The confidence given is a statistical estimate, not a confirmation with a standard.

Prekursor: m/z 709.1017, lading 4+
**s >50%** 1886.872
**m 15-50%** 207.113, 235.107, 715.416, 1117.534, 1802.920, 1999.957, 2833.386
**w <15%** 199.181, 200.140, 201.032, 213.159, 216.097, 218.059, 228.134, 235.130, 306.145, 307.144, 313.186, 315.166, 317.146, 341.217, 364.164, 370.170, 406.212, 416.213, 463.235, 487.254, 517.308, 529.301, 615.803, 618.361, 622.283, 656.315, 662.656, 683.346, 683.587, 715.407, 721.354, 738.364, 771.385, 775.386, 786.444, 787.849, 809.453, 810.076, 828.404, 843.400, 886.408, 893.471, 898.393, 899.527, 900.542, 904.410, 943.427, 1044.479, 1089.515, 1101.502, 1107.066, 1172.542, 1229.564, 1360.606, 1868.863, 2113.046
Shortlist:
#1 YAATSQVLLPSKDVMQGTDEH(+57.02)VVC(+57.02)K (about even, 40%)
#2 YAATSQVLLPSKDVMQGTDE(+57.02)HVVC(+57.02)K (less likely, 20%)
#3 YAATSQVLLPSKDVMQGTD(+57.02)EHVVC(+57.02)K (less likely, 10%)
The peaks do not settle the modification site.
Neutral mass: 2832.378 Da
Assigned peaks under the best match: 1886.87 (y16), 207.11 (a2), 2833.39 (prec), 235.11 (b2), 1999.96 (y17), 216.10 (internal-SQ), 2113.05 (y18), 1868.86 (y16-H2O), 307.14 (y2), 1044.48 (y8), 315.17 (internal-SQV), 406.21 (y3), 1101.50 (y9), 313.19 (internal-PSK), 306.15 (b3), 213.16 (internal-VL), 1360.61 (y11), 886.41 (y15-H2O²⁺), 200.14 (internal-QV-CO), 1229.56 (y10), 721.35 (b7), 341.22 (internal-QVL), 416.21 (internal-TSQV), 317.15 (internal-TSQ), 828.40 (y6), 943.43 (y7), 622.28 (b6), 228.13 (internal-QV), 787.85 (y13²⁺)

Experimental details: Organism(s): Homo sapiens. Conditions of this sample: material: cerebrospinal fluid. Proteins were proteolysed with trypsin. The instrument used was Q Exactive. Fragment peaks have been charge-reduced to 1+ wherever their charge could be determined.